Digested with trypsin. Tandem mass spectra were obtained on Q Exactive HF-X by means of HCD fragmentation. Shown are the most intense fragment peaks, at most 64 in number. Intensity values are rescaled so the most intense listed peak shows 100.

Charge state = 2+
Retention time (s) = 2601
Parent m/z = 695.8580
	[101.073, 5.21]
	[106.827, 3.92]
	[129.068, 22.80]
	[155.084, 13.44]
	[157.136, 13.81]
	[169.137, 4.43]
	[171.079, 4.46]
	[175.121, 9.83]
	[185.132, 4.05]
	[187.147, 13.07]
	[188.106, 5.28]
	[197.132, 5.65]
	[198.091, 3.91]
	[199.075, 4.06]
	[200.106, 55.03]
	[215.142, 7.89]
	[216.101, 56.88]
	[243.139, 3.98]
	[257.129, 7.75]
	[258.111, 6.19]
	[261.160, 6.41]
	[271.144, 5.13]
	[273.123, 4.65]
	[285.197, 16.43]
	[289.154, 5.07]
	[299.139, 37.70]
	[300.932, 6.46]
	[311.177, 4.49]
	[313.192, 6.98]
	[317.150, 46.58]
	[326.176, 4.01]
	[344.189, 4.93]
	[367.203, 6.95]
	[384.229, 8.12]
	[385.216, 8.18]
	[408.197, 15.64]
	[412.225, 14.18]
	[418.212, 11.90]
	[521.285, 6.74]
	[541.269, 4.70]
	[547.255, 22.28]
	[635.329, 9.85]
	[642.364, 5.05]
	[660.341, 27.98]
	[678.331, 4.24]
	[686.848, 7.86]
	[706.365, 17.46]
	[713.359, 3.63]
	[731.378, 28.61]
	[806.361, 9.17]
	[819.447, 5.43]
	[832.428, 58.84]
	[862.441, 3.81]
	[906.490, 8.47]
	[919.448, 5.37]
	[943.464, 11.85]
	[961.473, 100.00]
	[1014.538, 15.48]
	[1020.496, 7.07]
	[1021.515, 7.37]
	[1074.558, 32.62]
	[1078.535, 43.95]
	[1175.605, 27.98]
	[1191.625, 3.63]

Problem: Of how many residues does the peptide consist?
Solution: 12 residues long.

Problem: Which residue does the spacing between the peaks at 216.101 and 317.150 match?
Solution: Observed difference: 101.049. Matching residue: threonine (T). Residue mass: 101.048.

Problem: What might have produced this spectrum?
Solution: TNTIETAIENER
How sure: high, 99%

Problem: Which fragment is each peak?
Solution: 175.12 = y1 | 418.21 = y3 | 547.26 = y4 | 660.34 = y5 | 731.38 = y6 | 832.43 = y7 | 961.47 = y8 | 1074.56 = y9 | 1175.61 = y10 | 216.10 = b2 | 317.15 = b3 | 943.46 = y8-H2O | 198.09 = b2-H2O | 199.08 = b2-NH3 | 299.14 = b3-H2O | 412.23 = b4-H2O | 541.27 = b5-H2O | 713.36 = b7-H2O | 188.11 = a2 | 289.15 = a3 | 686.85 = precursor-H2O(2+) | 157.14 = internal AI-CO | 185.13 = internal AI | 187.15 = internal TI-CO | 197.13 = internal TI-H2O | 215.14 = internal TI | 243.14 = internal IE | 326.18 = internal TIE-H2O | 344.19 = internal TIE
Likely interfering peptide: GAEITISAEGADEK, charge 2, m/z 695.85; its peaks: 129.07 = b2 | 258.11 = b3 | 806.36 = y8 | 919.45 = y9 | 1020.50 = y10